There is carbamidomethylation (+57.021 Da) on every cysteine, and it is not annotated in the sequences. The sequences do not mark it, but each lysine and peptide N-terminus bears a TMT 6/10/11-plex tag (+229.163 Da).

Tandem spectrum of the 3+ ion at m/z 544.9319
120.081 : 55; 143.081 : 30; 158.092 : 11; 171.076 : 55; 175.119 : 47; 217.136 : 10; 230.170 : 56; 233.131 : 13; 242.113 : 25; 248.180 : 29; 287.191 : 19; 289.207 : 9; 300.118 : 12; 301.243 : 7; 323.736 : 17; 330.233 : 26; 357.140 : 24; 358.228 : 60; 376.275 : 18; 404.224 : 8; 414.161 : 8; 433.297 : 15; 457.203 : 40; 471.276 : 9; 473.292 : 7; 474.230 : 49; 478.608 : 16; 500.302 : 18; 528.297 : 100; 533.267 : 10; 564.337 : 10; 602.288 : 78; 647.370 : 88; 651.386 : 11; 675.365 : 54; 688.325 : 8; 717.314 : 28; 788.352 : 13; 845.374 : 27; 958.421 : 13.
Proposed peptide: GAP[+15.9949]GFP[+15.9949]GADGAP[+15.9949]GER
Confidence in the match: more likely than not, 75%
Measured neutral mass: 1631.774 Da
Peak identities:
120.081 : 55 (F immonium); 143.081 : 30 (internal-P[+15.9949]G-28); 158.092 : 11 (y1-17); 171.076 : 55 (internal-P[+15.9949]G); 175.119 : 47 (y1); 217.136 : 10 (none); 230.170 : 56 (intact tag); 233.131 : 13 (none); 242.113 : 25 (internal-AP[+15.9949]G); 248.180 : 29 (none); 287.191 : 19 (b1); 289.207 : 9 (none); 300.118 : 12 (internal-P[+15.9949]GE); 301.243 : 7 (none); 323.736 : 17 (none); 330.233 : 26 (a2); 357.140 : 24 (internal-P[+15.9949]GAD); 358.228 : 60 (b2); 376.275 : 18 (none); 404.224 : 8 (none); 414.161 : 8 (internal-P[+15.9949]GADG); 433.297 : 15 (none); 457.203 : 40 (y4-17); 471.276 : 9 (b3); 473.292 : 7 (none); 474.230 : 49 (y4); 478.608 : 16 (none); 500.302 : 18 (a4); 528.297 : 100 (b4); 533.267 : 10 (none); 564.337 : 10 (none); 602.288 : 78 (y6); 647.370 : 88 (a5); 651.386 : 11 (none); 675.365 : 54 (b5); 688.325 : 8 (none); 717.314 : 28 (y7); 788.352 : 13 (y8); 845.374 : 27 (y9); 958.421 : 13 (y10).

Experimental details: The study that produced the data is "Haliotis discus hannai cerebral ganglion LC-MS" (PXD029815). The sample was taken from Haliotis discus hannai. The sample: run type: fraction series; material: cerebral ganglion; time of day: 00:00 (group D) and 12:00 (group L) mixed in TMT set. The protein sample was treated with trypsin for digestion. Instrument: LTQ FT; fragmentation: HCD.